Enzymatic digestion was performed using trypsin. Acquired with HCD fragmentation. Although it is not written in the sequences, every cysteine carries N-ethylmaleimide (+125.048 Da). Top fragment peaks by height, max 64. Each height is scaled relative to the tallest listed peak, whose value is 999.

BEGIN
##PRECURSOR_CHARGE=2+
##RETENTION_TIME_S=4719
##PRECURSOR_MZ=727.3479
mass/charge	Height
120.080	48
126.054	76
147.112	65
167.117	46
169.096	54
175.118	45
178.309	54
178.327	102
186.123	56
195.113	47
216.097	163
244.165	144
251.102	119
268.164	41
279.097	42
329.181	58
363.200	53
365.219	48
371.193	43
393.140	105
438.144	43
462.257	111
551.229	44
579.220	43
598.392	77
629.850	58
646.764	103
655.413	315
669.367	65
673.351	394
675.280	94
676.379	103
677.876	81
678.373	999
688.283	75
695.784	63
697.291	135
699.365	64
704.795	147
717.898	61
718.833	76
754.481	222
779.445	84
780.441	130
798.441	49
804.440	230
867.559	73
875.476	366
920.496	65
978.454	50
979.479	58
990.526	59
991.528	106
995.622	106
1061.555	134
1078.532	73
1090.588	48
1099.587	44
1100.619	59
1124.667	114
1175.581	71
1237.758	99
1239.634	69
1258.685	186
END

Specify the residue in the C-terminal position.
Arginine, symbol R.

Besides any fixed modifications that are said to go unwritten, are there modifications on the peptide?
No, none.

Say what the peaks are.
175.118 -> y1 | 676.379 -> y6 | 804.440 -> y7 | 875.476 -> y8 | 1061.555 -> y9 | 279.097 -> b2 | 393.140 -> b3 | 579.220 -> b4 | 251.102 -> a2 | 718.833 -> precursor-NH3++

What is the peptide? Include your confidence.
DYNWAQTLGMVR 99%

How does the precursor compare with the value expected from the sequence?
Error -0.5 ppm vs. calculated m/z 727.3483.

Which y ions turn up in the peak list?
y1, y6, y7, y8 and y9.

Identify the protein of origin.
ATP citrate synthase (Rt10032_c10g4086, A0A511KI61, Rhodotorula toruloides), residues 889 to 900 (not unique: other genes encoding it, 3).